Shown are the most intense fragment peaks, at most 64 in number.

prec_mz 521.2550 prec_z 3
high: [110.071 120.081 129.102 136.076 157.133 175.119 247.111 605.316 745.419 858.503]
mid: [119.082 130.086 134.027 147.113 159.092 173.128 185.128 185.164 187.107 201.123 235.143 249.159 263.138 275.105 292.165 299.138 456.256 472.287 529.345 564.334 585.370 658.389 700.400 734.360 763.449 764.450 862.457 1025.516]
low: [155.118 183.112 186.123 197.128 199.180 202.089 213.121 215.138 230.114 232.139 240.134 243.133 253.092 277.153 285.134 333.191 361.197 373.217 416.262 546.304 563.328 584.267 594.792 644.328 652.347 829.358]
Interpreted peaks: y1 = 175.119, y2 = 361.197, y4 = 605.316, y5 = 734.360, y6 = 862.457, y7 = 1025.516, y8^2 = 594.792, y9^2 = 644.328, b2 = 275.105, a1 = 134.027, a2 = 247.111, internal YYKE = 584.267, imm(F) = 120.081, imm(Y) = 136.076, imm(W) = 159.092
Call: C(+58.01)IVYYKEPFWR 99%
Intensity explained: 37%
Bond coverage: 8 of 10
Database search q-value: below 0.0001
Order taken from the database: C1-I2, P8-F9
Another precursor seems to contribute: AILSELLQR, charge 2, m/z 521.82; its peaks: b2 = 185.128, y3 = 416.262, y4 = 529.345, y5 = 658.389, y6 = 745.419, y7 = 858.503

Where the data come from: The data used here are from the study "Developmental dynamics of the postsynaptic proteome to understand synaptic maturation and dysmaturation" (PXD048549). The study's record names Callithrix jacchus and Mus musculus. Sample details: health: normal; time: adult; extract: postsynaptic density fraction. Proteins were cut into peptides with trypsin. Acquisition: HCD on Q Exactive HF-X.